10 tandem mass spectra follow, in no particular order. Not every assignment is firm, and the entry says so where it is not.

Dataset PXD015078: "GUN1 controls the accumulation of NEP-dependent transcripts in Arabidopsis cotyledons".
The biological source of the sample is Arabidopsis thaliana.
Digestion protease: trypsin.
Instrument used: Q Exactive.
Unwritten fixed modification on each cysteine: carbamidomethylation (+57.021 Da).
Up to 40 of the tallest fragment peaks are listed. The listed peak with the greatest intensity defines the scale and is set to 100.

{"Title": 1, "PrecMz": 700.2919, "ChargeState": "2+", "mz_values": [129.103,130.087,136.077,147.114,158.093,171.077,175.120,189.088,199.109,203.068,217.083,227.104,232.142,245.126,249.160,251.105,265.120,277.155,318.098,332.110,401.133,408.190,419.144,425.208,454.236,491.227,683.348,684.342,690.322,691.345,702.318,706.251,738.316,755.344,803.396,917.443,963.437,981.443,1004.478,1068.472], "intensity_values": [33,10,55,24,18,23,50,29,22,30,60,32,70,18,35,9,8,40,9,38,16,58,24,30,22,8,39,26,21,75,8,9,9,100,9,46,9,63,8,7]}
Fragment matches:
y6 755.344
y6-CH4SO 691.345
y8 981.443
b2 217.083
immonium Y 136.077
y8-CH4SO 917.443
b3 332.110
y1-H2O 129.103
a2 189.088
b4 419.144
y1 147.114
b4-H2O 401.133
y1-NH3 130.087
int. DDS 318.098
y8-H2O 963.437
y6-NH3 738.316
y8^2 491.227
y9-CH4SO 1004.478
y9 1068.472
Top hit: TDDSPEPSNYM[Oxidation]K [fairly confident]

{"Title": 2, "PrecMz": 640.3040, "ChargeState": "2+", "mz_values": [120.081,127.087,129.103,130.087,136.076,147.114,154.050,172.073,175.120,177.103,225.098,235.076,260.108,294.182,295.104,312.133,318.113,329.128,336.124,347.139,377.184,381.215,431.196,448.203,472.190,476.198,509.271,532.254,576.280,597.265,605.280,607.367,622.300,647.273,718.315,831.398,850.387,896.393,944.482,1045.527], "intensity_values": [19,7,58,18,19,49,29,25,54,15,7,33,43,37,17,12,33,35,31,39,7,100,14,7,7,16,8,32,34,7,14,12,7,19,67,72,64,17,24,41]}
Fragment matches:
y7 831.398
y6 718.315
y1 175.120
y9 1045.527
b3-H2O 318.113
b2 235.076
y4 532.254
b3 336.124
y8 944.482
y5 647.273
b4-H2O 431.196
Top hit: SM[Oxidation]TLIADQNDR [confident]

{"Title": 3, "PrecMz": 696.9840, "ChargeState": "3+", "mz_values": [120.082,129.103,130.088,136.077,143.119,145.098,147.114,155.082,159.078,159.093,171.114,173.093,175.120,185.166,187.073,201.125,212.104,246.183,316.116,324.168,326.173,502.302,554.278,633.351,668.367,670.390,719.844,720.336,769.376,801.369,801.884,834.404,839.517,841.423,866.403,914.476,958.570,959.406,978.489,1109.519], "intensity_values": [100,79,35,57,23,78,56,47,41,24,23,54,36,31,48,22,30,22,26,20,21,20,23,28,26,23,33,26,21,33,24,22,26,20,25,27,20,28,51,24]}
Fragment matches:
immonium F 120.082
y1-H2O 129.103
a2 145.098
immonium Y 136.077
y1 147.114
b2 173.093
int. GE 187.073
b2-H2O 155.082
int. TG 159.078
y1-NH3 130.088
y13^2 801.369
y12^2 719.844
b3-H2O 212.104
y8-CH4SO 914.476
int. GEE 316.116
y9 1109.519
int. AV 171.114
int. AV-CO 143.119
y2 246.183
y4-NH3^2 201.125
y13-CH4SO^2 769.376
y7 841.423
Top hit: ATGEEYSELMHEFM[Oxidation]TAVK [fairly confident]

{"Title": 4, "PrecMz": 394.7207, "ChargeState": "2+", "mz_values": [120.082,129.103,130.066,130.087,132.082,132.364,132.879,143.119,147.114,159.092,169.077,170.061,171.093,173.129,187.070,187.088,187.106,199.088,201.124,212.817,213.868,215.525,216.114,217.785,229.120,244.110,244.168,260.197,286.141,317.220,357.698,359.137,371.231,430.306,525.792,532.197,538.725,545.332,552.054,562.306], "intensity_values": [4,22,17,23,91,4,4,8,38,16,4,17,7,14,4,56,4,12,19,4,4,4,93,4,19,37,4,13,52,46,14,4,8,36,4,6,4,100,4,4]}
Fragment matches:
y5 545.332
a2 216.114
int. DIG 286.141
y3 317.220
y1 147.114
b2 244.110
y4 430.306
y1-NH3 130.087
y1-H2O 129.103
int. DI-CO 201.124
int. DI 229.120
immonium W 159.092
y6-NH3^2 357.698
y2 260.197
b3 359.137
Top hit: GWDIGIK [tentative]; alternatively GWDLGIK [tentative]
I/L variants: identical fragment masses.

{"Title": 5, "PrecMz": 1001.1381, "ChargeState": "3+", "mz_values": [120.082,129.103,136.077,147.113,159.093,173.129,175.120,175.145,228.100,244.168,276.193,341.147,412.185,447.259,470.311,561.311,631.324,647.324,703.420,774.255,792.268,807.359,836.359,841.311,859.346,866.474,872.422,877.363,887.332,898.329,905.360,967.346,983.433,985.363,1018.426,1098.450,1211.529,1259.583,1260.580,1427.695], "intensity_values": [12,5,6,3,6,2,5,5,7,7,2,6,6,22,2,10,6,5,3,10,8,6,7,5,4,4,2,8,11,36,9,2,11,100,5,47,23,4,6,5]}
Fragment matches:
immonium F 120.082
y8 983.433
y5 561.311
y7 836.359
y2 244.168
immonium W 159.093
y10 iso1 1260.580
immonium Y 136.077
b12 1427.695
y1-H2O 129.103
y10 1259.583
y1 147.113
b4 470.311
a2 173.129
Top hit: SLIRPQQM[Oxidation]NDEVWEYLFCDGPYPK [fairly confident]

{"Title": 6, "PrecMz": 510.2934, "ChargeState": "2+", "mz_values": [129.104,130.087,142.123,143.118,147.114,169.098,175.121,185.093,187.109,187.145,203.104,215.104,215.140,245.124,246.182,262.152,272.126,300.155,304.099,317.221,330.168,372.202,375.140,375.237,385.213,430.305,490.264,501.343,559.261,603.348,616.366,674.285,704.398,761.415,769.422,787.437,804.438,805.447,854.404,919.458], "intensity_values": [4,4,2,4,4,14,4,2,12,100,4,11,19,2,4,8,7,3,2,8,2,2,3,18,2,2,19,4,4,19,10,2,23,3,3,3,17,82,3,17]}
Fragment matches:
a2 187.145
y7 805.447
y6 704.398
y5 603.348
b2 215.140
y4 490.264
y3 375.237
y2 262.152
y1 175.121
int. TT 203.104
y7-H2O 787.437
int. TT-H2O 185.093
int. TLD 330.168
y2-NH3 245.124
Top hit: TLTTLDISR [confident]

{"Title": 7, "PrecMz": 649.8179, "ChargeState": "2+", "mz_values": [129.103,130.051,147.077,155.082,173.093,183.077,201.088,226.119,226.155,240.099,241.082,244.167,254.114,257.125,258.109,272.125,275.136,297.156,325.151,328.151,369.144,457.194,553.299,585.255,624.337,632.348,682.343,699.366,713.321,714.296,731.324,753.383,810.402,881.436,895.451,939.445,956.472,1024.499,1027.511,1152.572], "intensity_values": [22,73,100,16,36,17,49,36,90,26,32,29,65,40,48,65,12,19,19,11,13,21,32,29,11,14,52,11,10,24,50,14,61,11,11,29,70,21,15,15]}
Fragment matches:
y1 147.077
int. PK 226.155
y1-NH3 130.051
y8 956.472
b3 272.125
b3-H2O 254.114
int. PKPTEE 682.343
y6 731.324
b2 201.088
y2-NH3 258.109
y2-H2O 257.125
a2 173.093
int. PKPTE 553.299
y8-NH3 939.445
int. PTEEQ 585.255
y6-NH3 714.296
b10 1024.499
int. PTEE 457.194
b4-H2O 325.151
b2-H2O 183.077
y9 1027.511
y2 275.136
b9 895.451
int. PTE 328.151
Top hit: EAAAPKPTEEQQ [confident]

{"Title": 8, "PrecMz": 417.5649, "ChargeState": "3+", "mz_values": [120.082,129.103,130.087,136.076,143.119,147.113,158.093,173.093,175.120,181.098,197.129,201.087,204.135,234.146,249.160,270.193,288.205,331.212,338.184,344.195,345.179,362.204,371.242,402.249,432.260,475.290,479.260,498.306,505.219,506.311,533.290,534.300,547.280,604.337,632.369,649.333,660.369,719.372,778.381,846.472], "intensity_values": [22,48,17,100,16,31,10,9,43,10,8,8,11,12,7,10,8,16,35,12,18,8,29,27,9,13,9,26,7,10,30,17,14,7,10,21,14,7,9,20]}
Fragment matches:
immonium Y 136.076
y1 175.120
y7 846.472
y4 547.280
y5 660.369
y1-NH3 158.093
y8-NH3^2 479.260
y3 432.260
a2 249.160
Top hit: IYQSVIDKER [fairly confident]; alternatively IYQSVLDKER [doubtful]
I/L variants: identical fragment masses.

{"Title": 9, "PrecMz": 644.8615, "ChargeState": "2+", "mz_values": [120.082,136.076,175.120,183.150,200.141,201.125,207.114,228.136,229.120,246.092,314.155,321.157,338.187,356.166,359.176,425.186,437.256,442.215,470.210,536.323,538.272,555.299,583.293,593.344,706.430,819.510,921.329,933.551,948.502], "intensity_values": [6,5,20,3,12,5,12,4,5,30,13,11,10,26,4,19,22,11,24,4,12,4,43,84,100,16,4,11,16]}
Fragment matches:
y6 706.430
y5 593.344
b5 583.293
int. MN 246.092
b3 356.166
b4 470.210
y3 437.256
y1 175.120
y7 819.510
int. NI-CO 200.141
b2-H2O 207.114
a4 442.215
y2-NH3 321.157
y8 933.551
y2 338.187
immonium Y 136.076
int. NI 228.136
int. LMN 359.176
y4 536.323
a5 555.299
Top hit: [Gln->pyro-Glu]-QLMNILGVVYR [confident]

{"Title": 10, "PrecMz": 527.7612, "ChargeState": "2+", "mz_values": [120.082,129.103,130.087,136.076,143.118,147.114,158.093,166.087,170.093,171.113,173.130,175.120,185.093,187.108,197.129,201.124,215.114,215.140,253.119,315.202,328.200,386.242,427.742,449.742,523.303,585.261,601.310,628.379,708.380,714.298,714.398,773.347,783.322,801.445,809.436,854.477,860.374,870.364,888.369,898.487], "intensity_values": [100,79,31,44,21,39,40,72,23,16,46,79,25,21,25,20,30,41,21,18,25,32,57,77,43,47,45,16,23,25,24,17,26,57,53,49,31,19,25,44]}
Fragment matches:
y1 175.120
y8 809.436
y5 523.303
y1-NH3 158.093
y7 708.380
Top hit: NMTANPPGPR [fairly confident]